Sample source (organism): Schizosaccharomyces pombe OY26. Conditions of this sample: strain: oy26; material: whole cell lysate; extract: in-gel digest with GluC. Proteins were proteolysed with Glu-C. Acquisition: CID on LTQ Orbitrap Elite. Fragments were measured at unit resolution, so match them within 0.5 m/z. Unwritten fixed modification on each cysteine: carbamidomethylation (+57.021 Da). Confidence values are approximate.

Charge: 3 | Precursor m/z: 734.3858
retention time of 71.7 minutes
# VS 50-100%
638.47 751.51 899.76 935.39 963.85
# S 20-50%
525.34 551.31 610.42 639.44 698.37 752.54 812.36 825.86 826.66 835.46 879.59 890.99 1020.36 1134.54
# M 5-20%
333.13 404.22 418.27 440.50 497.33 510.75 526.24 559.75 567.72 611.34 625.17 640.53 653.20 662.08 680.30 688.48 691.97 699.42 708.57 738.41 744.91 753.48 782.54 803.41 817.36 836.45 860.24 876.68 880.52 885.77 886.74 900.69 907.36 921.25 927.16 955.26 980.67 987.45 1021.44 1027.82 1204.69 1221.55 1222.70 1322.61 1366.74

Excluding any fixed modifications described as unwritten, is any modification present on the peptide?
No, nothing to report.

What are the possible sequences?
ARSPIILQTSNGGAHFFAGKE [confident, 99%]

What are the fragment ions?
333.13 y3+, 404.22 y4+, 418.27 y7++, 440.50 b8++, 497.33 a5+, 510.75 y10++, 525.34 b5+, 526.24 b5+ iso1, 551.31 y5+, 567.72 y11++, 610.42 a6+, 638.47 b6+, 639.44 b6+ iso1, 662.08 y13++, 698.37 y6+, 699.42 y6+ iso1, 751.51 b7+, 782.54 y15++, 825.86 b16++, 835.46 y7+, 836.45 y7+ iso1, 879.59 b8+, 880.52 b8+ iso1, 899.76 b17++, 935.39 b18++, 963.85 b19++, 980.67 b9+, 987.45 y19++, 1027.82 b20++, 1134.54 y11+, 1221.55 y12+, 1222.70 y12+ iso1, 1322.61 y13+, 1366.74 b14+

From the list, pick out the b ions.
b5, b6, b7, b8, b9, b14, b16, b17, b18, b19 and b20.

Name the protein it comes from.
Fructose-bisphosphate aldolase (fba1, P36580), residues 52 to 72.

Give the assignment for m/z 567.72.
You are looking at y11++ at m/z 567.72, which corresponds to the last 11 residues (NGGAHFFAGKE), charge 2+.

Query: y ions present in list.
y3, y4, y5, y6, y7, y10, y11, y12, y13, y15 and y19.